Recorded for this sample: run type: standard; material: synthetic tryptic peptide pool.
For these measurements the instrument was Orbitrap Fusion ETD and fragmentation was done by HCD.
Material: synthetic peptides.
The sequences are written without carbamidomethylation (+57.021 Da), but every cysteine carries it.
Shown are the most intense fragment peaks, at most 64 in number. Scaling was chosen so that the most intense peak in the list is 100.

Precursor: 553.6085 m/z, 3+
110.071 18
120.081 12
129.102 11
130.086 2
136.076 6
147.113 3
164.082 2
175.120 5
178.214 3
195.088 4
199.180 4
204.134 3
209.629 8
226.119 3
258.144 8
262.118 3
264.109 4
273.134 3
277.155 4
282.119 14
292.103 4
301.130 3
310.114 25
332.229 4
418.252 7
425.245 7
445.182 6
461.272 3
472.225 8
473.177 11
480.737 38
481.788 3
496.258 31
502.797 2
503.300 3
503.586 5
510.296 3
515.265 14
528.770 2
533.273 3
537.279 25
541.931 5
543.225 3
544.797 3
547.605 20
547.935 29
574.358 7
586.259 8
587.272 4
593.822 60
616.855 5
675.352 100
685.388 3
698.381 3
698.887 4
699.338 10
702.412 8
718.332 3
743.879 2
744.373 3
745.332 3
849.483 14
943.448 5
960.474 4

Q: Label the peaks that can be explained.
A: 175.120 is y1+ | 418.252 is y3+ | 209.629 is y3++ | 533.273 is y4+ | 960.474 is y8+ | 480.737 is y8++ | 537.279 is y9++ | 593.822 is y10++ | 675.352 is y11++ | 743.879 is y12++ | 496.258 is y12+++ | 310.114 is b3+ | 473.177 is b4+ | 586.259 is b5+ | 699.338 is b6+ | 515.265 is y4-H2O+ | 718.332 is y6-NH3+ | 943.448 is y8-NH3+ | 472.225 is y8-NH3++ | 528.770 is y9-NH3++ | 292.103 is b3-H2O+ | 282.119 is a3+ | 445.182 is a4+ | 547.605 is precursor-H2O+++ | 547.935 is precursor-NH3+++ | 195.088 is internal GH | 226.119 is internal PQ | 273.134 is internal HY-CO | 277.155 is internal YI | 301.130 is internal HY | 543.225 is internal PQMAD | 110.071 is Imm-H | 136.076 is Imm-Y | 587.272 is b5+ isotope | 744.373 is y12++ isotope

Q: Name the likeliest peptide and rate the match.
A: N(+0.98)GHYIIPQMADRSR
Estimated confidence: high, 98%